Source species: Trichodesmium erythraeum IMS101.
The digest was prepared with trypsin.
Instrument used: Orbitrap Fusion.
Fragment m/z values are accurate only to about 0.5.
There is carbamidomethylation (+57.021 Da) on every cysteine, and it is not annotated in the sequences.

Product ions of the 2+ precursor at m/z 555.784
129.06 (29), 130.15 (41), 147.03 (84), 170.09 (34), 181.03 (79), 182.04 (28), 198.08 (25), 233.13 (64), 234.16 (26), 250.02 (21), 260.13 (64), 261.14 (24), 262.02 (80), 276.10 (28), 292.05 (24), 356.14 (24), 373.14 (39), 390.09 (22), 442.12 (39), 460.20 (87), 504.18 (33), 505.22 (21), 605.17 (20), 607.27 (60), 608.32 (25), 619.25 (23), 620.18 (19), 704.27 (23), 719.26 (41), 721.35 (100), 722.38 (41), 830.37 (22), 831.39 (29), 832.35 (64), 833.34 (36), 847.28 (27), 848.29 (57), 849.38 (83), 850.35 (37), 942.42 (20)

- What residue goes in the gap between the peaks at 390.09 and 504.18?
  Measured gap 114.09 versus residue mass 114.04: a match to asparagine (N).

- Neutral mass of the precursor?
  1109.553 Da, obtained as 2 × (m/z − 1.00728).

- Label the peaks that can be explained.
  147.03	y(1)
260.13	y(2)
373.14	y(3)
460.20	y(4)
607.27	y(5)
721.35	y(6)
849.38	y(7)
262.02	b(2)
390.09	b(3)
504.18	b(4)
129.06	y(1)-H2O
356.14	y(3)-NH3
704.27	y(6)-NH3
831.39	y(7)-H2O
608.32	y(5) M+1
722.38	y(6) M+1
850.35	y(7) M+1

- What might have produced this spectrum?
  NM(+15.99)QNFSLLK - 99%

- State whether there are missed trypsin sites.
  There are none.

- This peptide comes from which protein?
  3-deoxy-D-arabinoheptulosonate-7-phosphate synthase (Tery_0171, Q11A11), residues 195 to 203.

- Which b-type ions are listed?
  b2, b3 and b4.